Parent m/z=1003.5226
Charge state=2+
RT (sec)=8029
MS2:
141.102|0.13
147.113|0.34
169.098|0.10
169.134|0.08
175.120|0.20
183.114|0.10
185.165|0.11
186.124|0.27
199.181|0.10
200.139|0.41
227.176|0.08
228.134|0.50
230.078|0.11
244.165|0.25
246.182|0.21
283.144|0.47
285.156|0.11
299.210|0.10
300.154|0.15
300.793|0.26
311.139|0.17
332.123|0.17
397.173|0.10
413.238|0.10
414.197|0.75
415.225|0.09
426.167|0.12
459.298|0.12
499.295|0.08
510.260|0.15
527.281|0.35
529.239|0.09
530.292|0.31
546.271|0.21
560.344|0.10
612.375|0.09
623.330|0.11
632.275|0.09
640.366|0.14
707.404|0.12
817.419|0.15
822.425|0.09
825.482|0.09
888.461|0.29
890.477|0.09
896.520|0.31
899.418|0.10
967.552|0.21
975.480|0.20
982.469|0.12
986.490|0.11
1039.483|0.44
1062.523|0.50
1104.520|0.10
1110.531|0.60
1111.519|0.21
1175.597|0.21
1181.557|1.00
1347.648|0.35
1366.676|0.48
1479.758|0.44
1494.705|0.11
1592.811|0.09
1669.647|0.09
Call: NLGEILK(cam)AAGC(cam)DFTNVVK (90%)
Monoisotopic mass: 2005.0303 Da
Precursor error: +0.2 ppm
Bond coverage: 15 of 17
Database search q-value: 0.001
Neutral mass: 2005.031 Da
Annotation: 147.113 = y1, 199.181 = internal IL-CO, 200.139 = a2, 227.176 = internal IL, 228.134 = b2, 246.182 = y2, 285.156 = b3, 299.210 = internal LK(cam), 300.154 = internal LGE, 397.173 = b4-NH3, 413.238 = internal LGEI, 414.197 = b4, 459.298 = y4, 510.260 = b5-NH3, 527.281 = b5, 560.344 = y5, 612.375 = a6, 623.330 = b6-NH3, 640.366 = b6, 707.404 = y6, 822.425 = y7, 825.482 = b7, 896.520 = b8, 967.552 = b9, 982.469 = y8, 1039.483 = y9, 1110.531 = y10, 1181.557 = y11, 1366.676 = y12, 1479.758 = y13

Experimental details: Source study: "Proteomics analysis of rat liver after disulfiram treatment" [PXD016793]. The material is from Rattus norvegicus. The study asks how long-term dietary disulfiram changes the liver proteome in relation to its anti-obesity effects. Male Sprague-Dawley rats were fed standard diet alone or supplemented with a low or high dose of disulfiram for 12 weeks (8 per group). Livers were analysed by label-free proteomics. The sample was digested using trypsin. Fragmentation by HCD; spectra measured on Q Exactive.